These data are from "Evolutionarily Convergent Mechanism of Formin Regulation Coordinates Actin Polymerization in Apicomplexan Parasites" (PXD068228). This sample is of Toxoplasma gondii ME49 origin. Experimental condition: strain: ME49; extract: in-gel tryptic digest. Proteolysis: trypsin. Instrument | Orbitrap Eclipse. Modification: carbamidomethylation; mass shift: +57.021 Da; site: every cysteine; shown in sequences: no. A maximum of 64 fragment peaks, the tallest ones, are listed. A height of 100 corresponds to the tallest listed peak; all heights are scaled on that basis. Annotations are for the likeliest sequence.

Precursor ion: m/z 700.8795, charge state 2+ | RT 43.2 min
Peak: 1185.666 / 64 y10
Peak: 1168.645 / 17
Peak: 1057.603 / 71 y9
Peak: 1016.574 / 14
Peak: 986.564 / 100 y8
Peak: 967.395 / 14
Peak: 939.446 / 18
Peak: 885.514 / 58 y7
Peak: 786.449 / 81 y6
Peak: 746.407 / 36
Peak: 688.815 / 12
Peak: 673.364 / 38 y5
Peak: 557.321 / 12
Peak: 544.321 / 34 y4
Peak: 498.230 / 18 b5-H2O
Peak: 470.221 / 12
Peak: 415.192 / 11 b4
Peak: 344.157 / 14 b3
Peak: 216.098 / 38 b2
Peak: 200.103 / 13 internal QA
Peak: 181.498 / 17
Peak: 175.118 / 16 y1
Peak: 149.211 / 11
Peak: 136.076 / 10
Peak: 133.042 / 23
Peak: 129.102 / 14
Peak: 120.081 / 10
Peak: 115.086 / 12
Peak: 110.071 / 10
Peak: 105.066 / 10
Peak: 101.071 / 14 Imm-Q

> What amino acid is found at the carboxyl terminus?
It is arginine (R).

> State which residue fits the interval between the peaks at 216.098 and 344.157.
The two peaks differ by 128.059; this matches glutamine (Q), residue mass 128.059.

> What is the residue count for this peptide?
Number of residues: 12.

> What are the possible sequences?
1. SQQATVLELQQR (confidence 99%)